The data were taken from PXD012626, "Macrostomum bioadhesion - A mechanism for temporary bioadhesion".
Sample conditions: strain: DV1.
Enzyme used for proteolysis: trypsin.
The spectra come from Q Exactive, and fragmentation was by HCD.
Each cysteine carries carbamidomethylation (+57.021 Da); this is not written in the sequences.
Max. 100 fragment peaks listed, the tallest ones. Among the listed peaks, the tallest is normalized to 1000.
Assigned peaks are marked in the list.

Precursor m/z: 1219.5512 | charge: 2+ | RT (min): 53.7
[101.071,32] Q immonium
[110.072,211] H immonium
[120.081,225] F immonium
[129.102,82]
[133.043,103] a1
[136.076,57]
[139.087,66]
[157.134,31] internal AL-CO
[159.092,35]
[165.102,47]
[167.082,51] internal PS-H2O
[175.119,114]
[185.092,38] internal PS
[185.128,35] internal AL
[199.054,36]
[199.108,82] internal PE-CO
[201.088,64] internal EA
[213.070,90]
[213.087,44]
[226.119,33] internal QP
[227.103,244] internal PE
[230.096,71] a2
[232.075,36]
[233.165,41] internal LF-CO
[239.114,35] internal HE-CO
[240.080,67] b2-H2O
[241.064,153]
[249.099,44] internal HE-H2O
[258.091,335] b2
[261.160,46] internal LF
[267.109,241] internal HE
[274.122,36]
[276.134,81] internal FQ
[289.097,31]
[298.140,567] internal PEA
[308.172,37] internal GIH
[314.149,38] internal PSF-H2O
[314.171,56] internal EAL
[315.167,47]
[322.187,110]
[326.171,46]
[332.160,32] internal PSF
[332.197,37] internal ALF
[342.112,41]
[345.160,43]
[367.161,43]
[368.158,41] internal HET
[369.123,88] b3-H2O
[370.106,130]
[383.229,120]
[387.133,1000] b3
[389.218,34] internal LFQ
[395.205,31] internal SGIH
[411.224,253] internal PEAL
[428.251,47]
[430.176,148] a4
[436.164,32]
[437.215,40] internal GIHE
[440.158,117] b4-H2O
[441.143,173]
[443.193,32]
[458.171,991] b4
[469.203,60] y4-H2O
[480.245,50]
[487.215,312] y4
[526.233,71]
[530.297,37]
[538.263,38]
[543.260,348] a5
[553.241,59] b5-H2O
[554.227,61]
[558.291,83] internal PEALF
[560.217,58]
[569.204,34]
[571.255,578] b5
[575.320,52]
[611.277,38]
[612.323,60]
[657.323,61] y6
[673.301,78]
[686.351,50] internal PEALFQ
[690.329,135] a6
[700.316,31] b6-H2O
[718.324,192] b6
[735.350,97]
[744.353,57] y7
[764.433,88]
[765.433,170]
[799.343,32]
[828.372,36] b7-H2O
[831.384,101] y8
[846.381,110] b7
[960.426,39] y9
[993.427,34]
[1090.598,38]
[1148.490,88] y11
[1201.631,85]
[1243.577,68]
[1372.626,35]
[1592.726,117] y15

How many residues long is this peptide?
22 residues.

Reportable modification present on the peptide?
The answer is no.

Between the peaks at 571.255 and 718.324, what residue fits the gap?
A gap of 147.069 fits phenylalanine (F), residue mass 147.068.

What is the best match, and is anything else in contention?
CPEALFQPSFLGMESSGIHETT - 0.99

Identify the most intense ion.
m/z 387.133 = b3; the first 3 residues (CPE), charge 1+.

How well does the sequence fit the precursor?
Computed m/z 1219.5538, giving -2.1 ppm error.